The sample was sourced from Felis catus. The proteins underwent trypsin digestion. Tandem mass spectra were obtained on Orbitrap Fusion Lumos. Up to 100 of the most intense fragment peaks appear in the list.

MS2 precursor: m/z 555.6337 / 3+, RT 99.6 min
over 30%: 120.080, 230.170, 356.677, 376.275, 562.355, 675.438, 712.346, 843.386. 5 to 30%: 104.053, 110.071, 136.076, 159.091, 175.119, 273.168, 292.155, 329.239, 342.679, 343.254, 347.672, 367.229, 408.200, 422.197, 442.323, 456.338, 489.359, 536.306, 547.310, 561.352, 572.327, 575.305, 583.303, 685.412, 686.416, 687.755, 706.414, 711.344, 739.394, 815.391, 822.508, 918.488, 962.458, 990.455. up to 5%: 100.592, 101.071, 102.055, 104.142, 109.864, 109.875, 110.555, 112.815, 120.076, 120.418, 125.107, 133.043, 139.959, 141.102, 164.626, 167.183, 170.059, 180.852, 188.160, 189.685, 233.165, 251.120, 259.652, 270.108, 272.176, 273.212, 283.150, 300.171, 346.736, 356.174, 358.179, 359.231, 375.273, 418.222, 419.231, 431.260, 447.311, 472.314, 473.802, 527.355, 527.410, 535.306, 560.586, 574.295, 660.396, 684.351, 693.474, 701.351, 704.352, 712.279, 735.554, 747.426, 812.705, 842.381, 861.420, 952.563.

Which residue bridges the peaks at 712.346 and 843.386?
That is a gap of 131.040, so it matches methionine (M) (residue mass 131.040).

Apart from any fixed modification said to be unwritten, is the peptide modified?
Reportable modification: yes; a TMT 6/10/11-plex tag on the N-terminus and a TMT 6/10/11-plex tag on K9.

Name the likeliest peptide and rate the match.
1. [TMT6plex]-HTDEMFLWK[TMT6plex] (secure, 99%)

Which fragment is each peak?
376.275: y1
562.355: y2
675.438: y3
822.508: y4
367.229: b1
583.303: b3
292.155: b3 2+
712.346: b4
356.677: b4 2+
843.386: b5
422.197: b5 2+
990.455: b6
273.168: y2-NH3 2+
283.150: b3-H2O 2+
347.672: b4-H2O 2+
684.351: a4
815.391: a5
962.458: a6
272.176: internal LW-CO
300.171: internal LW
102.055: immonium E
104.053: immonium M
110.071: immonium H
120.080: immonium F
159.091: immonium W
230.170: intact tag